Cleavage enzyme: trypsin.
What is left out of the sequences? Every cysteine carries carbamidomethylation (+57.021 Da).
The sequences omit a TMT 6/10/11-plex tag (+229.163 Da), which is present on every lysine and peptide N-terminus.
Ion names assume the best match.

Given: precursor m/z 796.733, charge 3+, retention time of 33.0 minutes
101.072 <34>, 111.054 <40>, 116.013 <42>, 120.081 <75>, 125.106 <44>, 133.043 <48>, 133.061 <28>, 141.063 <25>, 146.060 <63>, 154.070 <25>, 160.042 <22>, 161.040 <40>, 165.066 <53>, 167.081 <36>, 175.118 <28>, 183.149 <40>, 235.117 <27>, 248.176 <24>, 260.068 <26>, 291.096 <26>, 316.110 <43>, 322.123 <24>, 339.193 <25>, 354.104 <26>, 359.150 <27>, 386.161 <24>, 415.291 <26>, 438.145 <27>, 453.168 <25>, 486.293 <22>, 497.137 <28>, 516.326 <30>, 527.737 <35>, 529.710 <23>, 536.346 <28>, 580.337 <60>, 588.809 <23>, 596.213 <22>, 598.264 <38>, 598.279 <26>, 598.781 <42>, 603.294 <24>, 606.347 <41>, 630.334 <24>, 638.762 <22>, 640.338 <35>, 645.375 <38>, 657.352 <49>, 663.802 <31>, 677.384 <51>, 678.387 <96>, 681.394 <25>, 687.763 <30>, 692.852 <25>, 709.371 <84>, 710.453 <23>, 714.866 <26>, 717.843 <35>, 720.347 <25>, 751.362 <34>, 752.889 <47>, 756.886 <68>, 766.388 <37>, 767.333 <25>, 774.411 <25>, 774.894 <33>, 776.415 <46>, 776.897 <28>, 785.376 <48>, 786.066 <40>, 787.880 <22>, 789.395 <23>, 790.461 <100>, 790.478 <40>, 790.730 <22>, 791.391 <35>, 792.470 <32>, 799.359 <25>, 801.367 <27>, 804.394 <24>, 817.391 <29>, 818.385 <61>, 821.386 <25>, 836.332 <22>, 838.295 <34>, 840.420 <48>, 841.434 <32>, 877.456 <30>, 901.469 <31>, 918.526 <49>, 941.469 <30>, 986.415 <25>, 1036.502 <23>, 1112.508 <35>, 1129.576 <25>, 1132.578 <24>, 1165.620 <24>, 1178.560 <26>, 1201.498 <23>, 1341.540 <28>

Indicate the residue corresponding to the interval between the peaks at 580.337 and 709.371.
The gap amounts to 129.034; the matching residue is glutamate (E) at residue mass 129.043.

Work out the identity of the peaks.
{"y3 +GM[Oxidation]K": 580.337, "y4 +E": 709.371, "y5 +M": 840.420, "y6 +T": 941.469, "b3 +QFT": 606.347, "b4 +A": 677.384, "b5 +L": 790.461, "b6 +Q": 918.526, "y4-CH4SO": 645.375, "y5-CH4SO": 776.415, "y9-H2O(2+)": 598.279, "y9-NH3(2+)": 598.781, "p-H2O(3+)": 790.730, "imm. Q": 101.072, "imm. F": 120.081}

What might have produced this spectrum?
1. QFTALQQETGNTMEGM[Oxidation]K	99%

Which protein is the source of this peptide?
ADP,ATP carrier protein (HaLaN_20826, A0A699ZQ05, Haematococcus lacustris), residues 123 to 139.

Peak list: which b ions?
b3, b4, b5 and b6.

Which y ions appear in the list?
y3, y4, y5 and y6.

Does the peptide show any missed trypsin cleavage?
None present.